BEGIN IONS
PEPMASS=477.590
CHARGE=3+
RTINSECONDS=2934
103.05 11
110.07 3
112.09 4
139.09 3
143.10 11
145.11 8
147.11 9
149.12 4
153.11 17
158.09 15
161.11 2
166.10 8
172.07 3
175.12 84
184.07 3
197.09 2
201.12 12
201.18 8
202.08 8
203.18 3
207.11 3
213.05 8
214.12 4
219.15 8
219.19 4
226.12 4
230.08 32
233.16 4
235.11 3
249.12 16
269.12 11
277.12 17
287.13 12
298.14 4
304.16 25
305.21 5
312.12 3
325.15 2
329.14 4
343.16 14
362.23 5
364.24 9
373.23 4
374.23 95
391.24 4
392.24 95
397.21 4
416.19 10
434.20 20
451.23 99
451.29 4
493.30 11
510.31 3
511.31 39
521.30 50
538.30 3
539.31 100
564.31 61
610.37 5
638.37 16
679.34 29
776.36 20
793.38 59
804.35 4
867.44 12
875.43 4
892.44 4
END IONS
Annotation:
y1 175.12
y2 304.16
y3 451.23
y3(2+) 226.12
y4 564.31
y5 679.34
y6 793.38
y7 892.44
b1 392.24
b2 539.31
b3 638.37
b5 867.44
y1-NH3 158.09
y2-NH3 287.13
y3-NH3 434.20
y6-NH3 776.36
y7-NH3 875.43
b2-H2O 521.30
a1 364.24
a2 511.31
a3 610.37
int. ND-CO 202.08
int. VN 214.12
int. ND 230.08
int. FE-CO 249.12
int. FE 277.12
int. VND 329.14
int. NDI 343.16
Imm-R-NH3 112.09
tag ion 305.21
Best hit: (itraq8)-SFVNDIFER (very strong)
Mods: an iTRAQ 8-plex tag on the N-terminus | Calculated mass: 1429.7508 Da | Bond coverage: 8 of 8 | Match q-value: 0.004 | Protein: Histone H2B (A0A0D5MCQ9) | Protein positions: 63-71 | Species: Ctenopharyngodon idella | Peptide ends: one end was not made by the enzyme

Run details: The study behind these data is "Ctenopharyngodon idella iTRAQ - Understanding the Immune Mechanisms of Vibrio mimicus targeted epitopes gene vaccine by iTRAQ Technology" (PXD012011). The sample originates from Ctenopharyngodon idella. enzyme=trypsin. Recorded on Q Exactive.